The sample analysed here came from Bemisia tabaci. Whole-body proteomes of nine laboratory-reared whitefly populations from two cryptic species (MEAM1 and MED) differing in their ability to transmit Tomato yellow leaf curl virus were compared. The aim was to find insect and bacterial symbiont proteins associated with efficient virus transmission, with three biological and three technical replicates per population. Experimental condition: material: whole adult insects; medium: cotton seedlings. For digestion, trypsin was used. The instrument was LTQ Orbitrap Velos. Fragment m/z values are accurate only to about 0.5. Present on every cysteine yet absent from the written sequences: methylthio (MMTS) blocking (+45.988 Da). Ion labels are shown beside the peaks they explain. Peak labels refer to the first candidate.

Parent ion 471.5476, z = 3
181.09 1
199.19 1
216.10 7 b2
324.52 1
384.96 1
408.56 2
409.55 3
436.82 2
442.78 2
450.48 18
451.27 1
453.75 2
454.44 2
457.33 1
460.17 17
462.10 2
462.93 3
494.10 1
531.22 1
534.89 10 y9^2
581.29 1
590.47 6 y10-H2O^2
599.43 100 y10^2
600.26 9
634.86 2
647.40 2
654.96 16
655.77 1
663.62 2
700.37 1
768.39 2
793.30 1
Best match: SQEESRDGDYVK
Estimated probability: 0.90
Also possible: -
Mods: none
Chemical formula: C57H89N17O25
Matched intensity: 55%
Protein's organism: Bemisia tabaci
Observed mass: 1411.621 Da
Order not fixed by the main ion series: S1-Q2, E4-K12